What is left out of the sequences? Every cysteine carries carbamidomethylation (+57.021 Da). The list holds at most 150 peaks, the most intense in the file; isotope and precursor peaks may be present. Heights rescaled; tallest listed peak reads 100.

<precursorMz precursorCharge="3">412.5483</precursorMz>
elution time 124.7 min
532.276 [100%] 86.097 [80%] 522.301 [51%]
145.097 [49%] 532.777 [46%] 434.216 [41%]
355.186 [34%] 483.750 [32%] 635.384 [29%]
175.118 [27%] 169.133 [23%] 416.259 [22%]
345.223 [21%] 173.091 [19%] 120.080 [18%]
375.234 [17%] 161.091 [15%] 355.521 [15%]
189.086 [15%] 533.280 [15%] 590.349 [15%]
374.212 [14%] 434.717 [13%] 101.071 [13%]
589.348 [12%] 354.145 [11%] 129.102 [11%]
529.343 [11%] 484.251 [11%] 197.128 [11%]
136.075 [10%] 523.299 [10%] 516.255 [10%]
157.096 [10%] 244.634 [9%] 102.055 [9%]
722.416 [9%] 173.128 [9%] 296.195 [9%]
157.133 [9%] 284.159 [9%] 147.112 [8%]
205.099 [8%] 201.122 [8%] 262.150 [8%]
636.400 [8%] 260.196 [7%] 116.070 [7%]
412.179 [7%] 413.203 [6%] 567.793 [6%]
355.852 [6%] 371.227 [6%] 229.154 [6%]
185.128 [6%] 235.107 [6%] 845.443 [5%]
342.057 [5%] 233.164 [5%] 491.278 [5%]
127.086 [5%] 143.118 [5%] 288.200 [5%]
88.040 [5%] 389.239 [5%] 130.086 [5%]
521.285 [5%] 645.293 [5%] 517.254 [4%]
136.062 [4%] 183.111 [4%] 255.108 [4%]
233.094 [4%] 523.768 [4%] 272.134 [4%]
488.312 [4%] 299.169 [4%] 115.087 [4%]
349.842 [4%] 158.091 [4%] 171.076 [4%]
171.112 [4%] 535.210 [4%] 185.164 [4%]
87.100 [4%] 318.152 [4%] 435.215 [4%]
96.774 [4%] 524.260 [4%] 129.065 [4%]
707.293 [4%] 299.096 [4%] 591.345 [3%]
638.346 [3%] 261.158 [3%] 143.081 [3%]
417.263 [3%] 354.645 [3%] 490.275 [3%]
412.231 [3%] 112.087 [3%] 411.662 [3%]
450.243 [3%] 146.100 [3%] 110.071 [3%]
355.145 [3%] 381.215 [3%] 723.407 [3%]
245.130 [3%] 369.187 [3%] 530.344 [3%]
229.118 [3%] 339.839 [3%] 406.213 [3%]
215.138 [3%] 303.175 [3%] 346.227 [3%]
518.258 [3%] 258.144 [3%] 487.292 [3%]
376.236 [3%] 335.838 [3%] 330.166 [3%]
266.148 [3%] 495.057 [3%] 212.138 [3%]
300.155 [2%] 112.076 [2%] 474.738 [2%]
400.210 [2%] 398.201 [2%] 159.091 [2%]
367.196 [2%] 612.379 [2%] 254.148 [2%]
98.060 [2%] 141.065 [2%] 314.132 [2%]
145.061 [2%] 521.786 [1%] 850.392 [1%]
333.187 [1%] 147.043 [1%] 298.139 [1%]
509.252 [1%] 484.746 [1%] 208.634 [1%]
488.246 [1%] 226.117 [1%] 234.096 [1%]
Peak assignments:
175.12: y1 +R
288.20: y2 +L
345.22: y3 +G
416.26: y4 +A
208.63: y4++
529.34: y5 +L
434.22: y9++
483.75: y10++ +V
532.28: y11++ +P
355.19: y11+++
567.79: y12++ +A
173.09: b2 +TA
707.29: b8
158.09: y1-NH3
850.39: y9-NH3
523.77: y11-NH3++
145.10: a2
254.15: internal PVG
398.20: internal PVGGS
535.21: internal PVGGSD(+21.98)
86.10: imm. L/I
112.09: imm. R-NH3
87.10: imm. L/I isotope
146.10: a2 isotope
346.23: y3 isotope
355.52: y11+++ isotope
355.85: y11+++ 2nd isotope
417.26: y4 isotope
434.72: y9++ isotope
435.22: y9++ 2nd isotope
484.25: y10++ isotope
530.34: y5 isotope
532.78: y11++ isotope
533.28: y11++ 2nd isotope
Rank 1: TAPVGGSDLAGLR, carrying a sodium ion in place of a proton (+21.982 Da) at an undetermined site
Confidence: 90%

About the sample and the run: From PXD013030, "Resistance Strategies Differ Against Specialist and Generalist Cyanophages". Sample conditions: organism: Synechococcus; treatment: cyanophage infection. The peptides result from digestion with trypsin. Mass spectrometer: Q Exactive. Fragmentation method: HCD.